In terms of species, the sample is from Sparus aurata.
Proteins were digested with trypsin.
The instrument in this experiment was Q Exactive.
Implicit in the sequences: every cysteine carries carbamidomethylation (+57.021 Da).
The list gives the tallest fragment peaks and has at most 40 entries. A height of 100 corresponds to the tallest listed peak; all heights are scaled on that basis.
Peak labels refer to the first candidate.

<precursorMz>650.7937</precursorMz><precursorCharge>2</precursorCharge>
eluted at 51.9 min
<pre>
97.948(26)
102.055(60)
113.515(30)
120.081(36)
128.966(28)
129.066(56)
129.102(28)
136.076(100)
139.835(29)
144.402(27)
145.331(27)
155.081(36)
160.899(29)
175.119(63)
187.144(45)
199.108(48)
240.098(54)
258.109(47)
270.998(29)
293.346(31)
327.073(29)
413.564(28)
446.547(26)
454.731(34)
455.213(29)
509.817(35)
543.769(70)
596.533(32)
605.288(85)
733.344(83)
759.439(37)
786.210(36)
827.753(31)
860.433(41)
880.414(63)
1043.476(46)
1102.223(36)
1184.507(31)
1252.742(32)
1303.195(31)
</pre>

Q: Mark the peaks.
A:
175.119,y1+ +R
605.288,y5+
733.344,y6+ +Q
880.414,y7+ +F
1043.476,y8+ +Y
258.109,b2+ +EQ
240.098,b2-H2O+
102.055,a1+
120.081,immonium F
136.076,immonium Y

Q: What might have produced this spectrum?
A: EQYFQSVEDR (confidence 0.99)

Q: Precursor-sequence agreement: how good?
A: The error is -0.2 ppm, given a calculated m/z of 650.7938.

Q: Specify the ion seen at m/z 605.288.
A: Peak m/z 605.288 -> y5+: the last 5 residues (SVEDR), charge 1+.